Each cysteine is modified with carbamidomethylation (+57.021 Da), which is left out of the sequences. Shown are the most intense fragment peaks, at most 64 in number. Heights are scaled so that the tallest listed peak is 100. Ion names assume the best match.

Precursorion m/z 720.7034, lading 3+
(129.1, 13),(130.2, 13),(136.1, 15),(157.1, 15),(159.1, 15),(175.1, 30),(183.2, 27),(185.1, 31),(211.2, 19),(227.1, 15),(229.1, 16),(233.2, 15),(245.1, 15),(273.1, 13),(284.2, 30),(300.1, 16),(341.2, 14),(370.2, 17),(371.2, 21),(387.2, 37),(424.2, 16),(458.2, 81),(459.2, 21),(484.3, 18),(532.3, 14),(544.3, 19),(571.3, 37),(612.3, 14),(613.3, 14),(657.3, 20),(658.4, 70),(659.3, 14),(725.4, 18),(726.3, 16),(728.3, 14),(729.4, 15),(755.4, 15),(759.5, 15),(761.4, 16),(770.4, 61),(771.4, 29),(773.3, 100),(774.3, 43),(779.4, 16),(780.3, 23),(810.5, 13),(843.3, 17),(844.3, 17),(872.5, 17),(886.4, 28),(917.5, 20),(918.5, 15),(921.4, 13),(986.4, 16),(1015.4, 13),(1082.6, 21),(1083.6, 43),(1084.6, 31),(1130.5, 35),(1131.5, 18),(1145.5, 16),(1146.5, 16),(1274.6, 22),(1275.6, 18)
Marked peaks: 773.3: y(7) | 458.2: y(4) | 658.4: y(6) | 770.4: b(7) | 774.3: y(7) isotope | 571.3: y(5) | 387.2: y(3) | 1130.5: y(10) | 175.1: y(1) | 771.4: b(7) isotope | 886.4: y(8) | 1274.6: b(11) | 917.5: b(8) | 657.3: b(6) | 544.3: b(5) | 1131.5: y(10) isotope | 1275.6: b(11) isotope | 370.2: y(3)-17 | 1145.5: b(10) | 755.4: y(7)-18 | 157.1: y(1)-18 | 613.3: y(11)-18^2 | 659.3: y(6) isotope | 1015.4: y(9) | 273.1: y(2)-17 or b(5)^2
Top candidate: KSAPCLIFIDEIDSIAPDR (99%)
Modifications: only the fixed ones; Precursor error: -2.3 ppm; Explained intensity: 53%; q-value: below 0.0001; Taxon: Trichodesmium erythraeum; Neutral mass: 2159.088 Da

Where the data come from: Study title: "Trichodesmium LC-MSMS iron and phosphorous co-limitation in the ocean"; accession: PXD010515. Species: Trichodesmium erythraeum IMS101. Sample details: strain: IMS101. Protease for the digest: trypsin. The measurements were made on Orbitrap Fusion. Expect fragment mass errors of up to 0.5 m/z.